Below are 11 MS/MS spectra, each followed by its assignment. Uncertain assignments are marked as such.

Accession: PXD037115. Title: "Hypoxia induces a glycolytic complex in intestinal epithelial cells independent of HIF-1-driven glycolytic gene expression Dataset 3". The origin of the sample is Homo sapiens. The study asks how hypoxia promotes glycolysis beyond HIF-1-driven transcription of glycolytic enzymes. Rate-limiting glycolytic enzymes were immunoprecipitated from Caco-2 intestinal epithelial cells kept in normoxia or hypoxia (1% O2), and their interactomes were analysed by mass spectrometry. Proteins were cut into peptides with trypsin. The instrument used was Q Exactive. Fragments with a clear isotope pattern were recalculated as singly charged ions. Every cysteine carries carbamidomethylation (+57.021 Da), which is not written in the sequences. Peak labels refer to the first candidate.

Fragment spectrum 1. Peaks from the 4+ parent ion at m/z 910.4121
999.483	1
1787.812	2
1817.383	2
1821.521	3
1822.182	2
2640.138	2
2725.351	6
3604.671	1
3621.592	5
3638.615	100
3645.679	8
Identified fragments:
ion	m/z
y22	2640.138
b9	999.483
precursor	3638.615
Shortlist:
* AYHEQLSVAEITNACFEPANQMVKCDPRHGK plus a calcium ion in place of two protons (+37.947 Da), site not determined (0.40)
* another sequence or form (0.60)

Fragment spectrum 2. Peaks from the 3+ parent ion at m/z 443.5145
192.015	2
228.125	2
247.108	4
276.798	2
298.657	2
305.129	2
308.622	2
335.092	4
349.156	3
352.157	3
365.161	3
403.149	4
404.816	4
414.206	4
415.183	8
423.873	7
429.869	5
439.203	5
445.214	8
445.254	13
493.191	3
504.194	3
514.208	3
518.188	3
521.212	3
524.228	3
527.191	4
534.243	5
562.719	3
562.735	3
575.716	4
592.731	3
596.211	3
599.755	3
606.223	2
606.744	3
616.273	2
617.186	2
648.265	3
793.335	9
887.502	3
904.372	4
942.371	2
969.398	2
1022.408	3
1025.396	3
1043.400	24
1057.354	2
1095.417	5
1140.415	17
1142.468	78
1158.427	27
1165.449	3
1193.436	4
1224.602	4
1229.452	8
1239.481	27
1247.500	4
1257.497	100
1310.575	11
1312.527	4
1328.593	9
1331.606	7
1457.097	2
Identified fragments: no assignments
Shortlist: no reliable match

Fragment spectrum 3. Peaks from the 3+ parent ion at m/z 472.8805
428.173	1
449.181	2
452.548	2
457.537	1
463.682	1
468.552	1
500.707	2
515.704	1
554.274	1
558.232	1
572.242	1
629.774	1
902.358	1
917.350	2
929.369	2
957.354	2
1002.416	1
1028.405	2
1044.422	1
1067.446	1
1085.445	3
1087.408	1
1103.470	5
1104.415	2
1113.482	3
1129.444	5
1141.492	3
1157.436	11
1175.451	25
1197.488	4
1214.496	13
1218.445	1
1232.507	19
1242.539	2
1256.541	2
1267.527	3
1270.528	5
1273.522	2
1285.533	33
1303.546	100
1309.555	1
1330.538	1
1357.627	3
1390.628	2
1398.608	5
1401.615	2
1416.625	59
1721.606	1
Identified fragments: no assignments
Shortlist: unidentified

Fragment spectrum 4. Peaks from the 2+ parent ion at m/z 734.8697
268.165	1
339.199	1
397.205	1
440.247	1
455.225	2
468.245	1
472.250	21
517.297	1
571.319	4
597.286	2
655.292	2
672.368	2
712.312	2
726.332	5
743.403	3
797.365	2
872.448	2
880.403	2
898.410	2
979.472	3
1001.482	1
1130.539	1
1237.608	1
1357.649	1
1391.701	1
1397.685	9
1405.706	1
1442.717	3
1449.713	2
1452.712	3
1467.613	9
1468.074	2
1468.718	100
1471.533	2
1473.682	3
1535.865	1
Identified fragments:
ion	m/z
y4	472.250
y5	571.319
y6	672.368
y7	743.403
y8	872.448
y9	1001.482
y10	1130.539
y13	1397.685
b3	268.165
b4	339.199
b5	468.245
b6	597.286
b7	726.332
b8	797.365
b9	898.410
y4-NH3	455.225
b9-H2O	880.403
b10-H2O	979.472
a5	440.247
precursor	1468.718
internal PVAE	397.205
internal PVAEEE	655.292
Shortlist:
* APVAEEEATVPNNK (0.99)

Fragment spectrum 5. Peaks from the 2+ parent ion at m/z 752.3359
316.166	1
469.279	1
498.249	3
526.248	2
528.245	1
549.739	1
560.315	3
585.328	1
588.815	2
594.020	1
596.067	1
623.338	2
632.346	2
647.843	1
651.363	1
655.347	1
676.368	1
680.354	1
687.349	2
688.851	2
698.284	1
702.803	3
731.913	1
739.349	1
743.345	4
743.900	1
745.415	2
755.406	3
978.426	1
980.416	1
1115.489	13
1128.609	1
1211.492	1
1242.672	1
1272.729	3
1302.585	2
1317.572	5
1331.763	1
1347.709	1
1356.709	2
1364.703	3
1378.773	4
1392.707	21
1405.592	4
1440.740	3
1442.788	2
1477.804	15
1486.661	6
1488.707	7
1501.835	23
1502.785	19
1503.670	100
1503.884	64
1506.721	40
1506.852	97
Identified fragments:
ion	m/z
y4	560.315
y8	978.426
y9	1115.489
y11	1317.572
y12++	702.803
b5	526.248
b7	698.284
y9-NH3++	549.739
a5	498.249
precursor-H2O++	743.345
precursor	1503.670
Shortlist:
* VSAMHGDMDQKER (0.80)
* another sequence or form (0.20)

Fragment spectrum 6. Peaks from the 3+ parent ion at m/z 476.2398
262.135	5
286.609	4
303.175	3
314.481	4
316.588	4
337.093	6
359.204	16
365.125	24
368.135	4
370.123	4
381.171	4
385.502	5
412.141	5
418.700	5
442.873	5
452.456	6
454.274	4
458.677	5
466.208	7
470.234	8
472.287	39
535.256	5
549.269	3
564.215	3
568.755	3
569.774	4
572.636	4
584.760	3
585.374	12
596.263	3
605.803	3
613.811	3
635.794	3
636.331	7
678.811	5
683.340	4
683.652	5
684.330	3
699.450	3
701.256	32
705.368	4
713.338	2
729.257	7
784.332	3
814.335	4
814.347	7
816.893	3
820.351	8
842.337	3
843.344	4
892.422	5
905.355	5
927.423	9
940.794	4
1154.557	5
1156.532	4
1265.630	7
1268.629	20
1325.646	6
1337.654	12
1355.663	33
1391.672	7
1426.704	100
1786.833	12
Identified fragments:
ion	m/z
y3	359.204
y4	472.287
y5	585.374
y11	1268.629
y12	1355.663
b7	729.257
b8	842.337
y4-H2O	454.274
y12-H2O	1337.654
a7	701.256
a8	814.347
precursor-H2O+++	470.234
precursor	1426.704
Shortlist:
* ASGQAFELILSPR + a calcium ion in place of two protons (+37.947 Da) (site open) (0.90)

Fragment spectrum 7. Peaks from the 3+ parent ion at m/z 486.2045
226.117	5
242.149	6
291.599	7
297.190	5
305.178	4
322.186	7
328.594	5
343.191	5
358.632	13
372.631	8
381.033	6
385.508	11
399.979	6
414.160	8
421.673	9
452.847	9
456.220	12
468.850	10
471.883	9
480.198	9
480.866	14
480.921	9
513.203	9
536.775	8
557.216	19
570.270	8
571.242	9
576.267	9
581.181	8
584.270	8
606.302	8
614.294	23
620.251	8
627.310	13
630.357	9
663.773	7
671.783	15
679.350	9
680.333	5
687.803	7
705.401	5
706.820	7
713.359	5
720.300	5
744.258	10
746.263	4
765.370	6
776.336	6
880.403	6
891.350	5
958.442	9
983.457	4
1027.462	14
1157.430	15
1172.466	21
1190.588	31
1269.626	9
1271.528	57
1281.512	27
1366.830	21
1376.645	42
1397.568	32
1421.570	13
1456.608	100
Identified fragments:
ion	m/z
y2	322.186
y3++	226.117
y4	614.294
y5	713.359
y8	1172.466
y9	1271.528
y10++	671.783
b5	581.181
b6	744.258
precursor-H2O+++	480.198
precursor	1456.608
Shortlist:
* NAVEEYVYEFR plus a calcium ion in place of two protons (+37.947 Da), site not determined (0.90)

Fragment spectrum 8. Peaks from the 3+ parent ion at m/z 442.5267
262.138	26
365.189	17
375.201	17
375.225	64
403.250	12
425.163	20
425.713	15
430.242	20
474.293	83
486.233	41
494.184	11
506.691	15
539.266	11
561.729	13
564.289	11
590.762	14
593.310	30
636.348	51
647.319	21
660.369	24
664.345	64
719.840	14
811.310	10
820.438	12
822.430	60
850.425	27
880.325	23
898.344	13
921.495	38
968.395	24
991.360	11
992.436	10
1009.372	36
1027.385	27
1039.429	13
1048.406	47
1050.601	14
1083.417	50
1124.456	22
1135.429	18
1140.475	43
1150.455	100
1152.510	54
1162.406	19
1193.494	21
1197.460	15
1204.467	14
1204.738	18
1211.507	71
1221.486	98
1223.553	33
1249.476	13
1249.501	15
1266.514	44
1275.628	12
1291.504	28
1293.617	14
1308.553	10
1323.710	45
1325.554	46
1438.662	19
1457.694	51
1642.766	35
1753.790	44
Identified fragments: no assignments
Shortlist: unknown

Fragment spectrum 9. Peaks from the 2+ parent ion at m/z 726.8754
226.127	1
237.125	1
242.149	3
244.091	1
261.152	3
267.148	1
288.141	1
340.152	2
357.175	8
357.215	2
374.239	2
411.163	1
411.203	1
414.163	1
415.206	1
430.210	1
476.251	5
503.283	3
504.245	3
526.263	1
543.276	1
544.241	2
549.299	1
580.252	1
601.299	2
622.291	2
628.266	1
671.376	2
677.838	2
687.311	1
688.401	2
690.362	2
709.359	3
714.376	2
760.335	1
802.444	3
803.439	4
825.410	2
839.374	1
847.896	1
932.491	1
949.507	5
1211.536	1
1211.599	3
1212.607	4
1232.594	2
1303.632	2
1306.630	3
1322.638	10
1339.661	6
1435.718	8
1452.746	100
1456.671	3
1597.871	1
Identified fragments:
ion	m/z
y2	261.152
y3	374.239
y4	503.283
y6	688.401
y7	802.444
y8	949.507
y10	1211.599
y11	1339.661
b2	242.149
b3	357.175
b4	504.245
b11	1306.630
y3-NH3	357.215
y6-NH3	671.376
y8-NH3	932.491
y11-NH3	1322.638
b3-NH3	340.152
a4	476.251
precursor	1452.746
y10 13C	1212.607
Shortlist:
* LQDFFNGKELNK (0.99)

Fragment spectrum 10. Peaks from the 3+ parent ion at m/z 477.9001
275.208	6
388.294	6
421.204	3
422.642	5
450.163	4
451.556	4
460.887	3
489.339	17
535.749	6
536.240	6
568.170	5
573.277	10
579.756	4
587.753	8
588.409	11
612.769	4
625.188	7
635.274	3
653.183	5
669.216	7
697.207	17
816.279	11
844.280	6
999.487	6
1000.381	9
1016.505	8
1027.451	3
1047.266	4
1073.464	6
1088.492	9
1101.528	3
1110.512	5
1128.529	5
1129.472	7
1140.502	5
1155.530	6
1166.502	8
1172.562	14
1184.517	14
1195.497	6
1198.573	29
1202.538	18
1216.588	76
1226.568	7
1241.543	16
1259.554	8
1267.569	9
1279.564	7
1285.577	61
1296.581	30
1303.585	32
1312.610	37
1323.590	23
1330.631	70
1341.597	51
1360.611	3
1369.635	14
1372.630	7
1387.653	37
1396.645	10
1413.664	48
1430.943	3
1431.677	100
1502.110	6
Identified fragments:
ion	m/z
y2	275.208
y3	388.294
y4	489.339
y5	588.409
y8	1016.505
y9++	573.277
y10	1216.588
y11	1330.631
b6	697.207
b7	844.280
b11	1285.577
y8-NH3	999.487
y9-NH3	1128.529
y10-H2O	1198.573
y11-H2O	1312.610
b11-H2O	1267.569
a6	669.216
precursor	1431.677
Shortlist:
* TNAENEFVTIKK, carrying a potassium ion in place of a proton (+37.956 Da) at an undetermined site (0.90)

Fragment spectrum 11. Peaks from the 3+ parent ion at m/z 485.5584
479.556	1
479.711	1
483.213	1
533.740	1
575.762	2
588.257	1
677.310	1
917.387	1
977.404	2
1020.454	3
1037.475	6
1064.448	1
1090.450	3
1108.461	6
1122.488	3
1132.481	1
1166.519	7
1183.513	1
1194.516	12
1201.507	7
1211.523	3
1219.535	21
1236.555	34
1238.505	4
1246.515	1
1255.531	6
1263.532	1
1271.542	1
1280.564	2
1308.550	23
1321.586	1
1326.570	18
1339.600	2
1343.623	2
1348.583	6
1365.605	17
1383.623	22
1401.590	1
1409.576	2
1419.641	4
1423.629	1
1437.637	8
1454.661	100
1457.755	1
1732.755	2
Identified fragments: no assignments
Shortlist: none found